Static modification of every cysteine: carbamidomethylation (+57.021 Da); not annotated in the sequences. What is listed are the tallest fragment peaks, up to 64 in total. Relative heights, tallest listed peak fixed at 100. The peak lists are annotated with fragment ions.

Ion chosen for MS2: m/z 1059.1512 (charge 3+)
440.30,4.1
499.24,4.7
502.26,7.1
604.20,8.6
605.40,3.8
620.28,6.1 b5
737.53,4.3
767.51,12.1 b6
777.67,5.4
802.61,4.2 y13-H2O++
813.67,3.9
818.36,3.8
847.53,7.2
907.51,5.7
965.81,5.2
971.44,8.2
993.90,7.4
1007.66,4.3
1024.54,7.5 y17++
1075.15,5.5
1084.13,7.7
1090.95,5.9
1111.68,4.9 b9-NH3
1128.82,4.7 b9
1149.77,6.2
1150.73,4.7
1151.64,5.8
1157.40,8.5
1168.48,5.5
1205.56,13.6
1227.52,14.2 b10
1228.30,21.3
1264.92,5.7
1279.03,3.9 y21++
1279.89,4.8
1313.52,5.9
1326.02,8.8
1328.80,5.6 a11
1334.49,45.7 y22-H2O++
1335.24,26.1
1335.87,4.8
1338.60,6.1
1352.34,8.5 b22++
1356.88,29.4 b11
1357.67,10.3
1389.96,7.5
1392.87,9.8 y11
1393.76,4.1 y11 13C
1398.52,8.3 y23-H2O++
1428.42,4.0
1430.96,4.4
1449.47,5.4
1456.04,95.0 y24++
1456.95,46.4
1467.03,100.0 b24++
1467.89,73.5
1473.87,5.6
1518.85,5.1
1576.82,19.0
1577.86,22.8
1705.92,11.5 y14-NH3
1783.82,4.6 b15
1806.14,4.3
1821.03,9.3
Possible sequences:
* HQPQEFPTYVEPTNDEICE[Methyl]AFRNDPK: 0.55
* HQPQEFPTYVEPTNDE[Methyl]ICEAFRNDPK: 0.15
* HQPQEFPTYVEPTNDEICEAFR[Methyl]NDPK: 0.10
* HQPQEFPTYVEPTNDEICEAFRND[Methyl]PK: 0.05
Positional isomers that this scan does not fully resolve.

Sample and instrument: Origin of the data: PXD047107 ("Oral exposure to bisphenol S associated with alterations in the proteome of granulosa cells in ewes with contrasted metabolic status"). Species of origin: Ovis aries. The sample: strain: Ile-de-France; material: granulosa cells from preovulatory follicles; fraction: gel band 2. The protease here was trypsin. The spectra were recorded on LTQ Orbitrap Velos. Fragment masses are of low resolution, good to about 0.5 m/z.